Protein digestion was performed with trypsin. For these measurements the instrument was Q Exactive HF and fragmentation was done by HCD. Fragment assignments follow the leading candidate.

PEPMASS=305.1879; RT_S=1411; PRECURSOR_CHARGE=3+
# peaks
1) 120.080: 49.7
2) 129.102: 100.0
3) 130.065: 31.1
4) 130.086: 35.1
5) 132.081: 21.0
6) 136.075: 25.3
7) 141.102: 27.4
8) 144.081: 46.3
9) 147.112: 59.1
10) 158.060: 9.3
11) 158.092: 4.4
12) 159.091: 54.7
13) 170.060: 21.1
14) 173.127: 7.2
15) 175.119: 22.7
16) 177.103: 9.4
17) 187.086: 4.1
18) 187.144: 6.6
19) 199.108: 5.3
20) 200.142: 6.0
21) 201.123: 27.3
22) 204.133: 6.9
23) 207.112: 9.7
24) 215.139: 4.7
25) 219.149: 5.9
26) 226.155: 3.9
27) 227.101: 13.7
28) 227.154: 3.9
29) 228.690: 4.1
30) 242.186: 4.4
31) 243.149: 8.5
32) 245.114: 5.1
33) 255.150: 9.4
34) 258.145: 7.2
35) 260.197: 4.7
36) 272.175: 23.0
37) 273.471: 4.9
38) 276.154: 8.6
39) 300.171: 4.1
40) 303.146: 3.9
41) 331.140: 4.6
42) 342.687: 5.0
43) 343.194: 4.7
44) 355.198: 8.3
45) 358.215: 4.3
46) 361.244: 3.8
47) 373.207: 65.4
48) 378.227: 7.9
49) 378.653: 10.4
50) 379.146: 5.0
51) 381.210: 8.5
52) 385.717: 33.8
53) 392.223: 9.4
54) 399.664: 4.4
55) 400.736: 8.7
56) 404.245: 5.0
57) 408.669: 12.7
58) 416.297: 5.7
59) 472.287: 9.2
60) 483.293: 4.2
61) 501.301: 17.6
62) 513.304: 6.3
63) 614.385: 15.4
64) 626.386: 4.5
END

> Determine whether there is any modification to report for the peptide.
Negative.

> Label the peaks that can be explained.
mz,ion
129.102,y1-H2O
130.086,y1-NH3
147.112,y1
159.091,immonium W
258.145,y2-H2O
272.175,a2
276.154,y2
300.171,b2
355.198,y3-H2O
373.207,y3
392.223,y6-NH3++
400.736,y6++
483.293,y4-H2O
501.301,y4
614.385,y5

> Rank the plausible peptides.
IWLKPEK
Confidence: 0.99
Runners-up: none found